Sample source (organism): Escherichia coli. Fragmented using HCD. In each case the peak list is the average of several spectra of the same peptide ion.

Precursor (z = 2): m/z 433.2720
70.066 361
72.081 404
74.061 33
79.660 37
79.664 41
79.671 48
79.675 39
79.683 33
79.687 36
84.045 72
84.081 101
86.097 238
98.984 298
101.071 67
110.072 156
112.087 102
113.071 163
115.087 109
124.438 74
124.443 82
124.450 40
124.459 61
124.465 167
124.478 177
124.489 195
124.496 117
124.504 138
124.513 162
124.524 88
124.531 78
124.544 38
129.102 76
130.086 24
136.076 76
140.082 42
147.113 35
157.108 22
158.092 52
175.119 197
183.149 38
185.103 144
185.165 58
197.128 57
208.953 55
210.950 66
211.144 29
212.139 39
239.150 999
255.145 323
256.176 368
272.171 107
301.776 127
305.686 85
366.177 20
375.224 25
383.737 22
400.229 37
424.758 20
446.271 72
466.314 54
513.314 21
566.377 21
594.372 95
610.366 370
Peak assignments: 175.119: y1 +R, 272.171: y2 +P, 400.229: y3 +Q, 513.314: y4 +L, 610.366: y5 +P, 305.686: y5(2+), 383.737: y6(2+) +R, 256.176: b2 +VR, 466.314: b4 +PL, 594.372: b5 +Q, 157.108: y1-18, 158.092: y1-17, 255.145: y2-17, 375.224: y6-17(2+), 239.150: b2-17, 566.377: a5, 424.758: p-17(2+), 183.149: PL-28 internal, 211.144: PL internal, 70.066: Imm-P, 72.081: Imm-V, 84.045: Imm-Q-17, 86.097: Imm-L/I, 101.071: Imm-Q, 112.087: Imm-R-17
Hits:
- VRPLQPR (almost certain, 99%)
Mods: none
Chemical formula: C38H68N14O9
Intensity explained: 55%
Taxon: Escherichia coli
Residues whose order the peaks leave open: none